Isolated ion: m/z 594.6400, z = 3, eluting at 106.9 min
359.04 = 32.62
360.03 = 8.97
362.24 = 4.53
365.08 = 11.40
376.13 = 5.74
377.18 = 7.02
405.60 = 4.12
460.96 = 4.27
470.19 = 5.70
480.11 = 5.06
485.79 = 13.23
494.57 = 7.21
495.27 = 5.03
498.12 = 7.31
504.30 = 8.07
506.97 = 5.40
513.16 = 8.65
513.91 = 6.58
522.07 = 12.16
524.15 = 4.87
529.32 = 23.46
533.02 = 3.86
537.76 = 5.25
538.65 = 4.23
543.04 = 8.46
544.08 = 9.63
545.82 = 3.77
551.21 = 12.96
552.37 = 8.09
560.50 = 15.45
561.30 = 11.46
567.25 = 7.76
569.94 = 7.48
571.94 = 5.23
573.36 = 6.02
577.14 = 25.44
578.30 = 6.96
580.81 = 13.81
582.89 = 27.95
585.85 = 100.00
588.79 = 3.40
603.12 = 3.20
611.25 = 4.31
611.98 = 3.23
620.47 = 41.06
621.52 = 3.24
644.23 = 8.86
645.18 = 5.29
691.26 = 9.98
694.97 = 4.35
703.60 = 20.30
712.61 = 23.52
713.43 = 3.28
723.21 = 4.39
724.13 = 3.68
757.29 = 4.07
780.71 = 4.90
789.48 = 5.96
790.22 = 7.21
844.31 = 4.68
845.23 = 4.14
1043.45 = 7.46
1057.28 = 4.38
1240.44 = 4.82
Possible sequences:
- (+229.16)-FFAQSQSLTPSPGW 90%
Mods: a TMT 6/10/11-plex tag on the N-terminus
Theoretical neutral mass: 1780.8987 Da
Bond coverage: 9 of 13
Taxon: Homo sapiens
Neutral mass: 1780.898 Da
Order not shown by the fragments: A3-Q4, S5-Q6, P10-S11, P12-G13
Ion assignments: 359.04: y3+, 360.03: y3+ isotope, 377.18: b1+, 504.30: b7-H2O++, 513.16: b7++, 524.15: b2+, 543.04: y5+, 567.25: a3+, 569.94: b8++, 577.14: b3-H2O+, 578.30: b3-H2O+ isotope, 620.47: b9++, 644.23: y6+, 712.61: b11++, 723.21: b4+, 757.29: y7+, 789.48: b13++, 844.31: y8+

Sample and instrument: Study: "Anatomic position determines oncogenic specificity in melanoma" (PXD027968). The sample comes from Homo sapiens. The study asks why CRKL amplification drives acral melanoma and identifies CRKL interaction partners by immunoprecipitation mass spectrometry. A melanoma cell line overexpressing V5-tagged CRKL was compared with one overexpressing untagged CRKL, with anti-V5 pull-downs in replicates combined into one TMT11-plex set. The sample: strain: WM3918; material: melanoma cells; genotype: CRKL overexpression; extract: anti-V5 immunoprecipitation; multiplexed groups: V5-tagged CRKL bait (6 replicates) and untagged CRKL control (5 replicates). Proteins were cut into peptides with trypsin. The fragmentation method was CID, and the measurements were made on Orbitrap Fusion Lumos. MS2 resolution: low (0.5 m/z tolerance).